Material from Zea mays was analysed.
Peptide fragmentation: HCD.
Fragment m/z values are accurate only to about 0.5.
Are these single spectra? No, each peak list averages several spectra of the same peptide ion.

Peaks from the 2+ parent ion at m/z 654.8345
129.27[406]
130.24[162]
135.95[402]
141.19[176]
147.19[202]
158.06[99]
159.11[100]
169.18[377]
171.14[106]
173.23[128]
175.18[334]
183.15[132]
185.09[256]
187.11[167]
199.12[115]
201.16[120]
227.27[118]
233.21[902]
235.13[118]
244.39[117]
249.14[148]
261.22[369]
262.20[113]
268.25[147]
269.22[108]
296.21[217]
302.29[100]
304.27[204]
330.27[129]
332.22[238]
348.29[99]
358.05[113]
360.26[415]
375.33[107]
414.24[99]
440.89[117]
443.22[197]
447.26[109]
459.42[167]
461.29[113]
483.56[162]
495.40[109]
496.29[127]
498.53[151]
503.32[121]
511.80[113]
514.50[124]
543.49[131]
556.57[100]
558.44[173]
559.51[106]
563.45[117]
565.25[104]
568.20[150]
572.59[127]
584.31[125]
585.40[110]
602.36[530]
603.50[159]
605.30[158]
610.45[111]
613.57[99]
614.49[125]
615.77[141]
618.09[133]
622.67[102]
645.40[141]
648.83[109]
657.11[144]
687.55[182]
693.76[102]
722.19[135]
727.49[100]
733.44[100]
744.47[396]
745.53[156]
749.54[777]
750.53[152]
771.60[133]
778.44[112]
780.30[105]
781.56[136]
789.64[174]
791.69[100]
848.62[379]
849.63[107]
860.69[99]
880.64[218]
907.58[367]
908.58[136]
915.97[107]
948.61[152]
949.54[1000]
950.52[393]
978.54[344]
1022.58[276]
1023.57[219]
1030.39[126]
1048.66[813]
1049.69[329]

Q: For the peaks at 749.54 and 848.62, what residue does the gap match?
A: Measured gap 99.08 versus residue mass 99.07: a match to valine (V).

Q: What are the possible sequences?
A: M(+15.99)IVTVFPSGGER
Certainty: firm
Competing matches: none found

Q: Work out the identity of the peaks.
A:
ion	m/z
y9	949.54
a2	233.21
y10	1048.66
y7	749.54
y6	602.36
b3	360.26
y9 isotope	950.52
y8	848.62
b2	261.22
y1	175.18
y10 isotope	1049.69
a3	332.22
y2	304.27
b4-H2O	443.22
y6 isotope	603.50
b9	948.61
y7 isotope	750.53
b4	461.29
y8 isotope	849.63